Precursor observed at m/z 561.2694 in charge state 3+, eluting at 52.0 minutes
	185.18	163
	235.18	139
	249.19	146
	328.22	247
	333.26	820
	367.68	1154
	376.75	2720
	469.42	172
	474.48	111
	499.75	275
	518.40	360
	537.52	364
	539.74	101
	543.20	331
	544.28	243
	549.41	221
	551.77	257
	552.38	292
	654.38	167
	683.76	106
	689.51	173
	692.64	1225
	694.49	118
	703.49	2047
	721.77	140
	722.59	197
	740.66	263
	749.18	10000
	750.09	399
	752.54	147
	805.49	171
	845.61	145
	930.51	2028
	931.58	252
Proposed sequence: YLGGTDHADPHGYLR[+10.0083] (very strong)
PTMs: a heavy SILAC label on R15 | Backbone bonds with an ion: 6 of 14 | Precursor neutral mass: 1680.786 Da | Residues the ladder does not order: Y1-L2, G3-D9, G12-Y13
Peaks accounted for:
	185.18	163 (none)
	235.18	139 (none)
	249.19	146 (none)
	328.22	247 (y5++)
	333.26	820 (none)
	367.68	1154 (none)
	376.75	2720 (y6++)
	469.42	172 (none)
	474.48	111 (none)
	499.75	275 (none)
	518.40	360 (y4)
	537.52	364 (none)
	539.74	101 (none)
	543.20	331 (none)
	544.28	243 (none)
	549.41	221 (none)
	551.77	257 (none)
	552.38	292 (none)
	654.38	167 (none)
	683.76	106 (none)
	689.51	173 (none)
	692.64	1225 (b13++)
	694.49	118 (none)
	703.49	2047 (y13++)
	721.77	140 (none)
	722.59	197 (none)
	740.66	263 (b14-H2O++)
	749.18	10000 (b14++)
	750.09	399 (none)
	752.54	147 (none)
	805.49	171 (none)
	845.61	145 (none)
	930.51	2028 (b9)
	931.58	252 (b9 iso1)

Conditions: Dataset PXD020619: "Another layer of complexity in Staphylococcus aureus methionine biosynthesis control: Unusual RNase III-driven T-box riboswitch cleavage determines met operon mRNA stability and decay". The specimen is from Staphylococcus aureus subsp. aureus str. Newman. The protease used was trypsin. Fragmentation method: CID. Fragment tolerance: 0.5 m/z.